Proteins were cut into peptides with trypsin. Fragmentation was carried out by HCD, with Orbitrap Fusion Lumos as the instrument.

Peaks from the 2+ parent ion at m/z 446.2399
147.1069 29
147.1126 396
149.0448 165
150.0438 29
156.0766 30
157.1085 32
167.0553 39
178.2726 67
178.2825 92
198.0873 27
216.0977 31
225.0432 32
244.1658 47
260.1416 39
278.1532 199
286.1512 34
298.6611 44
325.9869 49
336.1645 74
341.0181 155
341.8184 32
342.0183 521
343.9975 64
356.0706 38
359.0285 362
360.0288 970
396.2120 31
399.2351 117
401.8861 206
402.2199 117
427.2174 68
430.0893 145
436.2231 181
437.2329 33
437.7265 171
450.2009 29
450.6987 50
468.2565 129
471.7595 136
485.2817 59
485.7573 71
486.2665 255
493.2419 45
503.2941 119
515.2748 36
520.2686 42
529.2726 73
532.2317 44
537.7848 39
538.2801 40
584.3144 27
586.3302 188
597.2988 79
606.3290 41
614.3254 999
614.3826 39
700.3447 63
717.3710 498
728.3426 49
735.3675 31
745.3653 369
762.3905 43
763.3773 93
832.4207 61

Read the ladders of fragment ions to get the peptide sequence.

The 2+ precursor at m/z 446.2399 corresponds to a neutral mass of 890.465 Da.

With water plus a proton (19.018) as the starting point, the y ladder from the C-terminus reads:
y1 147.1126: +128.0948 = K
y2 278.1532: +131.0406 = M
y4 493.2419: +215.0887 = possibly N + T, or Q + S (order not shown)
y5 606.3290: +113.0871 = L/I
y6 735.3675: +129.0385 = E
Whole peptide (MH+) minus the last y ion: 156.11 = R

b ladder, read from the N-terminal end, beginning with a proton (1.007):
b2 286.1512: +285.1439 = possibly E + R, or V + W (order not shown)
b3 399.2351: +113.0839 = L/I
b4 486.2665: +87.0314 = S
b5 614.3254: +128.0589 = Q
b6 745.3653: +131.0399 = M
Gap from the last b ion to MH+ - H2O: 128.10 = K

The matched peptide is RELSQMK, calculated mass 890.464 Da. Telling L from I takes more than these masses.

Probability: 0.99
Explained peaks:
| m/z | ion |
|---|---|
| 147.1126 | y1 |
| 198.0873 | int SQ-H2O |
| 216.0977 | int SQ |
| 260.1416 | y2-H2O |
| 278.1532 | y2 |
| 286.1512 | b2 |
| 298.6611 | b5-H2O++ |
| 399.2351 | b3 |
| 437.2329 | parent-H2O++ |
| 437.7265 | parent-NH3++ |
| 468.2565 | b4-H2O |
| 486.2665 | b4 |
| 493.2419 | y4 |
| 586.3302 | a5 |
| 597.2988 | b5-NH3 |
| 606.3290 | y5 |
| 614.3254 | b5 |
| 717.3710 | a6 |
| 728.3426 | b6-NH3 |
| 735.3675 | y6 |
| 745.3653 | b6 |